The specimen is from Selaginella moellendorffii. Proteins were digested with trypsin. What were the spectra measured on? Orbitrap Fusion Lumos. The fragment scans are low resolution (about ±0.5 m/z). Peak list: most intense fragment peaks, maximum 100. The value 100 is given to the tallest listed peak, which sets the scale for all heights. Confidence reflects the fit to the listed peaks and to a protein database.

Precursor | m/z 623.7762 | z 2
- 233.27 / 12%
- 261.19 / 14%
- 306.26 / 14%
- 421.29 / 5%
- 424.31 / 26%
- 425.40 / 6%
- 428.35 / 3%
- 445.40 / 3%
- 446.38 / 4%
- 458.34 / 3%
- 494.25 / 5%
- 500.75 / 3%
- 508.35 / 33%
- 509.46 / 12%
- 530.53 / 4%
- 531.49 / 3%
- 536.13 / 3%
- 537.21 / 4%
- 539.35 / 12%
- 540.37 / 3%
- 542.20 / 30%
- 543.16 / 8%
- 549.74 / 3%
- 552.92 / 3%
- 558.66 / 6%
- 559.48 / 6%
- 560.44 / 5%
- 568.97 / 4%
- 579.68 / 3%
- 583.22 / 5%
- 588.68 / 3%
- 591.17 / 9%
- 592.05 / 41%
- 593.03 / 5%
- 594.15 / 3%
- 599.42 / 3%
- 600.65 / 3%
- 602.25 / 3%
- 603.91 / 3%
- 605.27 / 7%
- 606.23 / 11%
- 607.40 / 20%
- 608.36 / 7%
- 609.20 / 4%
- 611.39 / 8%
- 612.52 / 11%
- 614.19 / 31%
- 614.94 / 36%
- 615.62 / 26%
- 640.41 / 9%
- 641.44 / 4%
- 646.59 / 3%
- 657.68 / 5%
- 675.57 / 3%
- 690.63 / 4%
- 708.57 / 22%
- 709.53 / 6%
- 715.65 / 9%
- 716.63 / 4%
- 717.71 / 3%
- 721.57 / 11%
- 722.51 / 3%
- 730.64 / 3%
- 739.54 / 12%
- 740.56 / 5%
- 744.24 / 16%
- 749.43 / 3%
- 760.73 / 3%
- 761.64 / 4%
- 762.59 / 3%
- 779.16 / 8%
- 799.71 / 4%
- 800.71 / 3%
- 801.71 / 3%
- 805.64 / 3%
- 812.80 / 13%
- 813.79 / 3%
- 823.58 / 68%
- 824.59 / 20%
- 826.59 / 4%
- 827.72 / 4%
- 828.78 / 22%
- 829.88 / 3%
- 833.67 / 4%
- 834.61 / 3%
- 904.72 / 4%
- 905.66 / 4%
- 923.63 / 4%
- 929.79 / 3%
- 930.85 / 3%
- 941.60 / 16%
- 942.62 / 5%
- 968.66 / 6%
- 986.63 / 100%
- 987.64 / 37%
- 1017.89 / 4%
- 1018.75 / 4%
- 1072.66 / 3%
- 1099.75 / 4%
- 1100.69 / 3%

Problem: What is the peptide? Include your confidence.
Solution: M[Oxidation]LYDTVSDMR 0.99

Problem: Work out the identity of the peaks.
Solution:
mz,ion
986.63,y8
823.58,y7
987.64,y8 13C
614.94,prec-H2O++
508.35,y4
424.31,b3
708.57,y6
607.40,y5
824.59,y7 13C
941.60,b8
306.26,y2
261.19,b2
509.46,y4 13C
539.35,b4
739.54,b6
233.27,a2
721.57,b6-H2O
640.41,b5
608.36,y5 13C
425.40,b3 13C
709.53,y6 13C
942.62,b8 13C
421.29,y3
740.56,b6 13C
1099.75,y9
826.59,b7
641.44,b5 13C
1100.69,y9 13C
722.51,b6-H2O 13C
1072.66,b9
540.37,b4 13C

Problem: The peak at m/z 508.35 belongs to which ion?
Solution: You are looking at y4 at m/z 508.35, which corresponds to the last 4 residues (SDMR), charge 1+.

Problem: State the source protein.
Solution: 3-beta hydroxysteroid dehydrogenase/isomerase domain-containing protein (SELMODRAFT_227661, D8R4V2), residues 307 to 316.

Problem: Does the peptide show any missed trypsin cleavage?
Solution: No site was missed.